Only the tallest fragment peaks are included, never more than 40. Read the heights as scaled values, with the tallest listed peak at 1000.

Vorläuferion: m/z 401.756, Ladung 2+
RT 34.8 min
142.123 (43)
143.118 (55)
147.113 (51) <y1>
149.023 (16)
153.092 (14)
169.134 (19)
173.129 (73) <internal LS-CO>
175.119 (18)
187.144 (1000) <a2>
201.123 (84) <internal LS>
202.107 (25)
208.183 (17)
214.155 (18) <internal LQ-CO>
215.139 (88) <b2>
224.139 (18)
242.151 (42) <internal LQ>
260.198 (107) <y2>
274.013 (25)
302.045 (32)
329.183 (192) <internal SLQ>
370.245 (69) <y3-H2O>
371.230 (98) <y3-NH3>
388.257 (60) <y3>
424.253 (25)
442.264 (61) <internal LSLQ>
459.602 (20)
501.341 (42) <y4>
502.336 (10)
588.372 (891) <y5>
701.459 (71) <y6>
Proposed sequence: TLSLQLK
Match confidence: 0.99
PTMs: none
Formula: C36H67N9O11
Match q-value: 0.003
Observed mass: 801.497 Da
Order taken from the database: none

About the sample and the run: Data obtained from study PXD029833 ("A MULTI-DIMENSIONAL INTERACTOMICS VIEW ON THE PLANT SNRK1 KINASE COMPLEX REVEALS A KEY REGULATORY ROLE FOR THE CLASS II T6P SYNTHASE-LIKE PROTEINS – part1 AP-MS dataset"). Sample species: Arabidopsis thaliana. Protease: trypsin.